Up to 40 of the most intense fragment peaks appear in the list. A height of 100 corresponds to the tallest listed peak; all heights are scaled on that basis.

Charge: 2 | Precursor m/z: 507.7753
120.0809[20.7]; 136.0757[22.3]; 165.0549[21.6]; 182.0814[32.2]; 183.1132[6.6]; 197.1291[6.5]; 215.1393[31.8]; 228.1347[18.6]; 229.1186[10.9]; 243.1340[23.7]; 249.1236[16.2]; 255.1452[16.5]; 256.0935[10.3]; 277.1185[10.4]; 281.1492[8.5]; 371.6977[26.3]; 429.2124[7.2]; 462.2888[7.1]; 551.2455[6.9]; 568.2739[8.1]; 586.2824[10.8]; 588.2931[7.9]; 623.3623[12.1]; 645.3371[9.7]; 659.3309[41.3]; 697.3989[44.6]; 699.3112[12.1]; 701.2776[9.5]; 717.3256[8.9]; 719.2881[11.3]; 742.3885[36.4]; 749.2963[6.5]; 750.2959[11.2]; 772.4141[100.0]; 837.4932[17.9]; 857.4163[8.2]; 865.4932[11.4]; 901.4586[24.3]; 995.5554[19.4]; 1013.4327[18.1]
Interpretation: LELARNPAM 0.50; else LEIARNPAM 0.50
Leucine and isoleucine cannot be told apart here.
Assignments, assuming the first:
120.0809[20.7] (n/a); 136.0757[22.3] (n/a); 165.0549[21.6] (n/a); 182.0814[32.2] (n/a); 183.1132[6.6] (n/a); 197.1291[6.5] (n/a); 215.1393[31.8] (a_2); 228.1347[18.6] (n/a); 229.1186[10.9] (n/a); 243.1340[23.7] (b_2); 249.1236[16.2] (n/a); 255.1452[16.5] (n/a); 256.0935[10.3] (n/a); 277.1185[10.4] (n/a); 281.1492[8.5] (n/a); 371.6977[26.3] (n/a); 429.2124[7.2] (n/a); 462.2888[7.1] (n/a); 551.2455[6.9] (n/a); 568.2739[8.1] (n/a); 586.2824[10.8] (n/a); 588.2931[7.9] (y_5); 623.3623[12.1] (n/a); 645.3371[9.7] (n/a); 659.3309[41.3] (y_6); 697.3989[44.6] (b_6); 699.3112[12.1] (n/a); 701.2776[9.5] (n/a); 717.3256[8.9] (n/a); 719.2881[11.3] (n/a); 742.3885[36.4] (n/a); 749.2963[6.5] (n/a); 750.2959[11.2] (n/a); 772.4141[100.0] (y_7); 837.4932[17.9] (a_8); 857.4163[8.2] (n/a); 865.4932[11.4] (b_8); 901.4586[24.3] (y_8); 995.5554[19.4] (n/a); 1013.4327[18.1] (n/a)

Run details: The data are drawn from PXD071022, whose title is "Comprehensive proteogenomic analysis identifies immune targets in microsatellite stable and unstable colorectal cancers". The sample was prepared from Homo sapiens. No protease was used to prepare these peptides. Mass spectrometer: Orbitrap Ascend.